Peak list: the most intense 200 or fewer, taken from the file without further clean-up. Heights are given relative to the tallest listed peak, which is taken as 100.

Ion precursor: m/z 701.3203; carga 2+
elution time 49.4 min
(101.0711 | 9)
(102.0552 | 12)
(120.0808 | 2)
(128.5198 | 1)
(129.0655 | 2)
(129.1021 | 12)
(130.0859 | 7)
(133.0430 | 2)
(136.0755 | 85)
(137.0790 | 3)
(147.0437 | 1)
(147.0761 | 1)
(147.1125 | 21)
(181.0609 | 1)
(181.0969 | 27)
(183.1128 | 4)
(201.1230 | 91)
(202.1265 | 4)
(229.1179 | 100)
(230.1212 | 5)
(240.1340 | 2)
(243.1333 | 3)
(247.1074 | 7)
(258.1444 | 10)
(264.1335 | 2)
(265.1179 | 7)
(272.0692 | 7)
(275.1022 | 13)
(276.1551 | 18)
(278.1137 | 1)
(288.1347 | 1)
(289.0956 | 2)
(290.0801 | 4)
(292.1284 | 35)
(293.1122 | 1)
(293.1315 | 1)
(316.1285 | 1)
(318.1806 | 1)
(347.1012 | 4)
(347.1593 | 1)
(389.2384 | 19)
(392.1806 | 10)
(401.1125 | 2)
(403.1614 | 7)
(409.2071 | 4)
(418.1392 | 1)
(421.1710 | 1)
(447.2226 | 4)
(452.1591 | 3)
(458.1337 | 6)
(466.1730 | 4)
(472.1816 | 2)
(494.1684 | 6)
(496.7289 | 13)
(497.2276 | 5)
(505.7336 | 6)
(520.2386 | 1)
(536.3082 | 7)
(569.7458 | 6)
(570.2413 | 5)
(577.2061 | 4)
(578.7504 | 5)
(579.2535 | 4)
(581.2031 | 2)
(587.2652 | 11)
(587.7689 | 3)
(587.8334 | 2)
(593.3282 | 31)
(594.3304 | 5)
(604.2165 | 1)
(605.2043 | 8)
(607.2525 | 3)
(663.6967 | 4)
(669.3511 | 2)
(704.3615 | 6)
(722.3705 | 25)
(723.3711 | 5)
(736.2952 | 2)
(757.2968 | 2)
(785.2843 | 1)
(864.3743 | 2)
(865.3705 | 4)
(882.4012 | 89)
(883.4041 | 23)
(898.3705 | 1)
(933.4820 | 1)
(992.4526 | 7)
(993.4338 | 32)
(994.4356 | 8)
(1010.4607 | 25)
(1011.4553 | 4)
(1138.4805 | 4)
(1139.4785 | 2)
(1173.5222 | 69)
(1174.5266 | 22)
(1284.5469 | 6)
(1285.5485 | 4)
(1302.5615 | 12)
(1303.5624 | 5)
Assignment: VEYQC[Carbamidomethyl]EGFLEK
Confidence in the match: 99%
Also possible: nothing close
Elemental formula: C62H92N14O21S | Calculated mass: 1400.6282 Da | Precursor error: -1.5 ppm | Share of listed intensity explained: 89% | Backbone bonds with an ion: 10 of 10 | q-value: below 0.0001 | Residues the ladder does not order: none
Fragment ions: [(101.0711, "imm(Q)"), (102.0552, "imm(E)"), (120.0808, "imm(F)"), (129.1021, "y1-H2O"), (130.0859, "y1-NH3"), (133.0430, "imm(C(cam))"), (136.0755, "imm(Y)"), (137.0790, "imm(Y) iso1"), (147.1125, "y1"), (201.1230, "a2"), (202.1265, "a2 iso1"), (229.1179, "b2"), (230.1212, "b2 iso1"), (243.1333, "int(LE)"), (258.1444, "y2-H2O"), (264.1335, "int(YQ-CO)"), (265.1179, "int(EY-CO)"), (272.0692, "int(C[Carbamidomethyl]E-H2O)"), (275.1022, "int(EY-H2O)"), (276.1551, "y2"), (289.0956, "int(QC[Carbamidomethyl])"), (290.0801, "int(C[Carbamidomethyl]E)"), (292.1284, "int(YQ)"), (293.1122, "int(EY)"), (293.1315, "int(YQ) iso1"), (318.1806, "int(GFL)"), (347.1012, "int(C[Carbamidomethyl]EG)"), (389.2384, "y3"), (392.1806, "b3"), (403.1614, "int(EYQ-H2O)"), (418.1392, "int(QC[Carbamidomethyl]E)"), (421.1710, "int(EYQ)"), (447.2226, "int(EGFL)"), (452.1591, "int(YQC[Carbamidomethyl])"), (494.1684, "int(C[Carbamidomethyl]EGF)"), (496.7289, "y8-H2O^2+"), (497.2276, "y8-H2O^2+ iso1"), (505.7336, "y8^2+"), (520.2386, "b4"), (536.3082, "y4"), (578.7504, "y9-NH3^2+"), (579.2535, "y9-NH3^2+ iso1"), (581.2031, "int(EYQC[Carbamidomethyl])"), (587.2652, "y9^2+"), (587.7689, "y9^2+ iso1"), (593.3282, "y5"), (594.3304, "y5 iso1"), (704.3615, "y6-H2O"), (722.3705, "y6"), (723.3711, "y6 iso1"), (865.3705, "y7-NH3"), (882.4012, "y7"), (883.4041, "y7 iso1"), (992.4526, "y8-H2O"), (993.4338, "y8-NH3"), (994.4356, "y8-NH3 iso1"), (1010.4607, "y8"), (1011.4553, "y8 iso1"), (1173.5222, "y9"), (1174.5266, "y9 iso1"), (1284.5469, "y10-H2O"), (1285.5485, "y10-H2O iso1"), (1302.5615, "y10"), (1303.5624, "y10 iso1")]

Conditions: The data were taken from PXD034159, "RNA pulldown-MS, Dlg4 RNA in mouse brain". Biological source: Mus musculus. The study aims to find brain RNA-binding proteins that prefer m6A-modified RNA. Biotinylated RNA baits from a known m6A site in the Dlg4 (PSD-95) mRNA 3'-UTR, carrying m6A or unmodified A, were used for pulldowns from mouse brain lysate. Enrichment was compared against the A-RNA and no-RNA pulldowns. Experimental condition: material: brain lysate; extract: RNA pulldown eluate (biotin elution). Proteolytic enzyme: trypsin. Mass spectrometer used: Q Exactive HF.